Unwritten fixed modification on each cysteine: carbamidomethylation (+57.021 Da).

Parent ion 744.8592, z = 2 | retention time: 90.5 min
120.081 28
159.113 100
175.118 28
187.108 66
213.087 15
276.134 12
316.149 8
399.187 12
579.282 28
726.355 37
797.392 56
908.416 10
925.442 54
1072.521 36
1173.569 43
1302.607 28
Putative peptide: SVETFQAFGFAER
Confidence: 0.99
PTMs: none
Calculated monoisotopic mass: 1487.7045 Da
Error: -0.4 ppm
Cleavages seen: 8 of 12
Order not shown by the fragments: S1-V2, G9-E12
Fragment ions:
m/z 120.081: F immonium
m/z 159.113: a2
m/z 175.118: y1
m/z 187.108: b2
m/z 276.134: int FQ
m/z 316.149: b3
m/z 399.187: b4-H2O
m/z 579.282: y5
m/z 726.355: y6
m/z 797.392: y7
m/z 908.416: y8-NH3
m/z 925.442: y8
m/z 1072.521: y9
m/z 1173.569: y10
m/z 1302.607: y11

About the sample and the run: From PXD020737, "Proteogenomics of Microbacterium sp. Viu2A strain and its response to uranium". Sample: Microbacterium sp. Shotgun proteomics of the bacterium Microbacterium sp. Viu2A exposed to 10 µM uranyl nitrate versus an unexposed control. Cells were sampled 30 min, 4 h and 24 h after exposure, and proteins were identified against a database derived from the strain's complete genome. The digesting enzyme was trypsin. MS used: Q Exactive HF.